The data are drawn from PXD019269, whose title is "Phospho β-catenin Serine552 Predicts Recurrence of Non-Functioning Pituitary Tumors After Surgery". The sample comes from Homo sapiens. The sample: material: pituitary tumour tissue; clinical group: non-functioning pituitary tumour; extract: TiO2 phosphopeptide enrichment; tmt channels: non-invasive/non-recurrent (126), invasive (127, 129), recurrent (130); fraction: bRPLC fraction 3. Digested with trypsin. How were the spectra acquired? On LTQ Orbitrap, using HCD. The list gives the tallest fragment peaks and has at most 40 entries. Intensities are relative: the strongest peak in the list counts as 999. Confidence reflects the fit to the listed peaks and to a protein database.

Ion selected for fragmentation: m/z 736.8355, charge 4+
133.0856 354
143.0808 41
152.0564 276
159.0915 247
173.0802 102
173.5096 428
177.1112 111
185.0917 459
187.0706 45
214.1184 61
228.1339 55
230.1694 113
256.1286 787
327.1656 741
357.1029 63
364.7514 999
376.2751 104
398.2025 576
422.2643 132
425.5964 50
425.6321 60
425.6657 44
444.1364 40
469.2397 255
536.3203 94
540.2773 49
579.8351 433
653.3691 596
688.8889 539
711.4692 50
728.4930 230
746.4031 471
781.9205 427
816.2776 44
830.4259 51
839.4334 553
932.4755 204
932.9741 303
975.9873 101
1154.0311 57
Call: (+42.01)-AAAAAAAGDS(+79.97)DSWDADAFSVEDPVRK(+229.16) [85%] / (+42.01)-AAAAAAAGDSDS(+79.97)WDADAFSVEDPVRK(+229.16) [10%]
The fragments leave the site open.
Calculated mass: 2943.3127 Da
Error: +0.1 ppm
Intensity explained: 85%
Cleavages seen: 18 of 25
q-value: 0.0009
Precursor neutral mass: 2943.313 Da
Residues the ladder does not order: A1-A2, G8-D11, V20-E21, P23-R25
Peak labels under the best match: 376.2751 (y(1)), 728.4930 (y(4)), 364.7514 (y(4)²⁺), 422.2643 (y(5)²⁺), 536.3203 (y(7)²⁺), 579.8351 (y(8)²⁺), 653.3691 (y(9)²⁺), 688.8889 (y(10)²⁺), 746.4031 (y(11)²⁺), 781.9205 (y(12)²⁺), 839.4334 (y(13)²⁺), 932.4755 (y(14)²⁺), 975.9873 (y(15)²⁺), 185.0917 (b(2)), 256.1286 (b(3)), 327.1656 (b(4)), 398.2025 (b(5)), 469.2397 (b(6)), 540.2773 (b(7)), 711.4692 (y(4)-NH3), 830.4259 (y(13)-H2O²⁺), 1154.0311 (y(19)-H3PO4²⁺), 228.1339 (a(3)), 143.0808 (AA internal), 187.0706 (DA internal), 214.1184 (AAA internal), 159.0915 (imm. W), 230.1694 (whole tag), 932.9741 (y(14)²⁺ isotope)